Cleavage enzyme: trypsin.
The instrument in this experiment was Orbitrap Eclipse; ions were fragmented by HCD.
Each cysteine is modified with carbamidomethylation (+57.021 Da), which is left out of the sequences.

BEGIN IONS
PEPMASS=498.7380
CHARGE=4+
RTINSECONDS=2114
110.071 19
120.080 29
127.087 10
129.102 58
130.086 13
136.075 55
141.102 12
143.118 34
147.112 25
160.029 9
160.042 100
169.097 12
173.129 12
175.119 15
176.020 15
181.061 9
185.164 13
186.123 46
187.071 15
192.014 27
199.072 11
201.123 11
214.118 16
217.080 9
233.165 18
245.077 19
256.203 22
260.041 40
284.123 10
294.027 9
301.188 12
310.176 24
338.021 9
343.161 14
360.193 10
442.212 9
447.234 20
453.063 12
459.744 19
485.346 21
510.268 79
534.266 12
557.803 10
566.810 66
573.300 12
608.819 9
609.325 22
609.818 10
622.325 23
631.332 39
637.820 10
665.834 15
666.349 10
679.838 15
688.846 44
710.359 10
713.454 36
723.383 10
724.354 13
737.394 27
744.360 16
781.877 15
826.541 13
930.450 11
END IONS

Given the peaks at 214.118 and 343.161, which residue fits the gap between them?
A difference of 129.043 is observed; it matches glutamate (E), residue mass 129.043.

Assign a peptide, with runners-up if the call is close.
NVESGEDELTSRLDHYK, probability 0.99

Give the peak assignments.
147.112 → y1 +K
310.176 → y2 +Y
447.234 → y3 +H
459.744 → y7++
510.268 → y8++ +T
566.810 → y9++ +L
631.332 → y10++ +E
688.846 → y11++ +D
781.877 → y13++ +GE
214.118 → b2 +NV
343.161 → b3 +E
129.102 → y1-H2O
130.086 → y1-NH3
557.803 → y9-H2O++
622.325 → y10-H2O++
679.838 → y11-H2O++
744.360 → y12-H2O++
930.450 → y16-H2O++
186.123 → a2
187.071 → int(GE)
245.077 → int(ED)
110.071 → imm(H)
136.075 → imm(Y)

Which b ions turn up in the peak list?
b2 and b3.